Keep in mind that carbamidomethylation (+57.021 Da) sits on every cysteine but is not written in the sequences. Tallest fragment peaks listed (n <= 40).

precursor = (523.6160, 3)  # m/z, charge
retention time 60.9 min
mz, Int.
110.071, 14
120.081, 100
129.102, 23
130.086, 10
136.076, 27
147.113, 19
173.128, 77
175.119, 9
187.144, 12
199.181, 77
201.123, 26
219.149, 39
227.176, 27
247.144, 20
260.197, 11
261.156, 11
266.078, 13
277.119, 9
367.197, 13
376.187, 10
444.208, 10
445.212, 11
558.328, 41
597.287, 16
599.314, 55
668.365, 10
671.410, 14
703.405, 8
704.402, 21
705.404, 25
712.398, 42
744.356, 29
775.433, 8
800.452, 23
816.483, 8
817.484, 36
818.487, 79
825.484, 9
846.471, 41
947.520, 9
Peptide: IRDVDLIFTEGYK (firm, 99%)
PTMs: none; Theoretical neutral mass: 1567.8246 Da; Matched intensity: 33%; Bonds covered: 6 of 12; Order not shown by the fragments: I1-D5, T9-E10, G11-Y12
Assigned peaks:
mz,ion
147.113,y1 +K
367.197,y3 +GY
597.287,y5 +TE
744.356,y6 +F
599.314,b5
712.398,b6 +L
825.484,b7 +I
129.102,y1-H2O
130.086,y1-NH3
120.081,Imm-F
136.076,Imm-Y

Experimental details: enzyme=trypsin. Mass spectrometer Orbitrap Exploris 480, fragmentation HCD.